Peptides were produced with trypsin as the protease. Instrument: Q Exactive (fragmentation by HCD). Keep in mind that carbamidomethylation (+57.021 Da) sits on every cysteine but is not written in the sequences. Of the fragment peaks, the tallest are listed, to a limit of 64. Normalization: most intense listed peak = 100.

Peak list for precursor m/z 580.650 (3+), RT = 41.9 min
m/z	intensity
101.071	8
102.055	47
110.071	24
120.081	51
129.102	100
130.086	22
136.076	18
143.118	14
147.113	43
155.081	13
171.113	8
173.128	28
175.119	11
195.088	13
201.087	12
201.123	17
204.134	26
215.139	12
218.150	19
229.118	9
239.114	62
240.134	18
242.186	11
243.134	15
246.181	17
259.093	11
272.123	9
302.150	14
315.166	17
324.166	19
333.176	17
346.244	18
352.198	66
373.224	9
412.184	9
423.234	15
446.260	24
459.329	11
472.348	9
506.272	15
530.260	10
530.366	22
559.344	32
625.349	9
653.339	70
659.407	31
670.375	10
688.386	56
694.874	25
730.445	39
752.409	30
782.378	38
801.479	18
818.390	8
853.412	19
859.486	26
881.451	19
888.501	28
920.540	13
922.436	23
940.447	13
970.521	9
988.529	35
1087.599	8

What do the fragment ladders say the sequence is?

The neutral mass is 1738.928 Da for the 3+ precursor at m/z 580.650.

y series, C-terminal end first, starting from the mass of water plus a proton (19.018):
y1 147.113: +128.095 = K
y2 218.150: +71.037 = A
y3 346.244: +128.094 = K
y4 459.329: +113.085 = L/I
y5 530.366: +71.037 = A
y6 659.407: +129.041 = E
y7 730.445: +71.038 = A
y8 859.486: +129.041 = a gap consistent with E
y9 988.529: +129.043 = E
y10 1087.599: +99.070 = V
Last y -> MH+ (whole peptide): 652.34 = residues left unassigned

b series, N-terminal residue first, counted from a proton (1.007):
b2 239.114: +238.107 = a gap (could be H + T, in either order)
b3 352.198: +113.084 = L/I
b5 506.272: +154.074 = a gap (could be G + P, in either order)
b6 653.339: +147.067 = F
b7 752.409: +99.070 = V
b8 881.451: +129.042 = E

Reading, N- to C-terminus: [gap 238.107]L[gap 154.074]FVE[gap 129.041]AEALKAK (unresolved stretches are given as masses). L stands for leucine or isoleucine, which have the same mass.

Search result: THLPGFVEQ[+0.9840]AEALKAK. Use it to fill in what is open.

238.107 = TH (calculated 238.107)
154.074 = PG (calculated 154.074)
129.041 = Q[+0.9840] (calculated 129.043)
Its calculated mass is 1738.925 Da, and the precursor gives 1738.928.

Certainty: 99%
Ion assignments:
102.055	imm(E)
110.071	imm(H)
120.081	imm(F)
129.102	y1-H2O
130.086	y1-NH3
147.113	y1
155.081	internal PG
201.087	internal Q[+0.9840]A
201.123	y2-NH3
218.150	y2
229.118	internal VE
239.114	b2
242.186	internal LK
259.093	internal EQ[+0.9840]
272.123	internal AEA
302.150	internal PGF
346.244	y3
352.198	b3
459.329	y4
506.272	b5
530.260	internal PGFVE
530.366	y5
625.349	a6
653.339	b6
659.407	y6
694.874	y13++
730.445	y7
752.409	b7
859.486	y8
881.451	b8
970.521	y9-H2O
988.529	y9
1087.599	y10